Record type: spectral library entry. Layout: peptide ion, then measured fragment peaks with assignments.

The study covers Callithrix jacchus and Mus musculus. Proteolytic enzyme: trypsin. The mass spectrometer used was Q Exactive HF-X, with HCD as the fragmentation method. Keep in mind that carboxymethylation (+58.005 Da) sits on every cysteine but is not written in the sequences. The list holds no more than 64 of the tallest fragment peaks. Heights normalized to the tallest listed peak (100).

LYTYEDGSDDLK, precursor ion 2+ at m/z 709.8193
101.071[8]
102.055[5] (imm E)
104.053[7]
110.071[28]
120.081[10]
129.102[28] (y_1-H2O)
130.086[7] (y_1-NH3)
136.075[100] (imm Y)
147.112[19] (y_1)
159.091[9]
166.061[9]
175.118[31]
183.149[4]
186.087[4]
187.107[4]
201.087[4]
201.122[4]
204.134[5]
235.143[13]
237.122[24] (internal YT-CO)
247.107[5] (internal YT-H2O)
249.159[75] (a_2)
260.196[16] (y_2)
263.138[12]
265.118[13] (internal YT)
273.134[10]
277.153[30] (b_2)
284.101[11]
293.113[5] (internal YE)
301.128[36]
304.181[8]
304.224[5]
305.180[4]
344.196[7]
360.191[8] (b_3-H2O)
375.223[7] (y_3)
378.203[8] (b_3)
449.216[4]
489.239[6]
490.136[4]
505.250[5]
520.259[5]
560.278[7]
602.288[6]
634.302[21] (y_6)
749.327[17] (y_7)
787.397[5]
802.391[5]
860.359[9] (y_8-H2O)
878.372[20] (y_8)
883.287[4]
889.407[7]
906.463[4]
915.466[5]
1018.558[5]
1019.557[5]
1041.428[23] (y_9)
1044.484[9]
1116.575[10]
1117.588[27]
1142.483[32] (y_10)
1143.473[9]
1157.587[5]
1305.551[4] (y_11)
Probability: 99%